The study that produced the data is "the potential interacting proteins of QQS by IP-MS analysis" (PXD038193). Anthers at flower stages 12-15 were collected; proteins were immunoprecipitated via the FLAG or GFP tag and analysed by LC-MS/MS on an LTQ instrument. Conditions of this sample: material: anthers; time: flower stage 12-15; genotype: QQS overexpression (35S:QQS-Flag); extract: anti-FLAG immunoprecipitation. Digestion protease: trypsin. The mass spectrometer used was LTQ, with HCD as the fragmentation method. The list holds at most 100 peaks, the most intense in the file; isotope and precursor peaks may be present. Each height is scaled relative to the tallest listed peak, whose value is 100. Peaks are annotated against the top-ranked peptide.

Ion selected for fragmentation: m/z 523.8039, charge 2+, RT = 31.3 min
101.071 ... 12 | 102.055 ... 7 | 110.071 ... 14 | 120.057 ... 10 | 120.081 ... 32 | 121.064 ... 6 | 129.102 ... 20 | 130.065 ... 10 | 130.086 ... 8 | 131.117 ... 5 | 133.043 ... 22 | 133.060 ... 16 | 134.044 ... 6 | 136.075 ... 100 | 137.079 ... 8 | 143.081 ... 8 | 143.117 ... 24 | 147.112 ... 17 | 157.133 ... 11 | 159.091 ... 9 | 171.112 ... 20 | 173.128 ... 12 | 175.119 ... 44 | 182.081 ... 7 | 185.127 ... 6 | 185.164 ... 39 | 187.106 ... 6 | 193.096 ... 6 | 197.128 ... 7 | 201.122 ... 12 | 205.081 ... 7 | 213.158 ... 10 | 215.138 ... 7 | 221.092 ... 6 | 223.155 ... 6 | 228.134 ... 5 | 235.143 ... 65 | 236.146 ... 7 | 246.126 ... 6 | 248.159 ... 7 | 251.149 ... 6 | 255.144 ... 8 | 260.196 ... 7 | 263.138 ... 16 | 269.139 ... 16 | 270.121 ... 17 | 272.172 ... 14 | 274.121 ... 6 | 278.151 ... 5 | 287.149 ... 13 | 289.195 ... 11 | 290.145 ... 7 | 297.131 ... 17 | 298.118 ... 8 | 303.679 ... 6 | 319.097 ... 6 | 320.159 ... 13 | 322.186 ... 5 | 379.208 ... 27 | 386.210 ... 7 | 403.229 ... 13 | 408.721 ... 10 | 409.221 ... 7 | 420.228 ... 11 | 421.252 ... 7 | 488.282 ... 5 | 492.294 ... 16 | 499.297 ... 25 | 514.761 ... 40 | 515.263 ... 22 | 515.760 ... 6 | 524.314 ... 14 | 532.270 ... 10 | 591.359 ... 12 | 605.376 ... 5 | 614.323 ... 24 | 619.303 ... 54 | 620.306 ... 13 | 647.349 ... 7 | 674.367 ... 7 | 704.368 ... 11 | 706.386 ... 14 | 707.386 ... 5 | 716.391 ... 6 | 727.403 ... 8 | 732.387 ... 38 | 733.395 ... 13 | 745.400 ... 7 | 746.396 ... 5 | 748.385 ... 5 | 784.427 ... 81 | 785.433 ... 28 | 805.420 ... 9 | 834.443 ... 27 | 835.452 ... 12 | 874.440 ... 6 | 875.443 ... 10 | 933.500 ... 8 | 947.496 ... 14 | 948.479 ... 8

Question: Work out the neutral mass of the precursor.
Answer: Neutral mass: 1045.593 Da; formula: (m/z − 1.00728) × 2.

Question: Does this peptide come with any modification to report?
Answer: None.

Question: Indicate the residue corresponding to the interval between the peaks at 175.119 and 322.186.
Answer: They sit 147.067 apart, and that matches phenylalanine (F) (residue mass 147.068).

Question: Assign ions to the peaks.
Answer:
175.119 → y1 +R
322.186 → y2 +F
421.252 → y3 +V
591.359 → y5 +GL
706.386 → y6 +D
834.443 → y7 +Q
213.158 → b2 +IV
408.721 → y7-H2O 2+
185.164 → a2
101.071 → Q immonium
120.081 → F immonium
409.221 → y7-H2O 2+ M+1
707.386 → y6 M+1
835.452 → y7 M+1

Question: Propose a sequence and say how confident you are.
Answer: IVQDGLVFR
Posterior probability: 0.99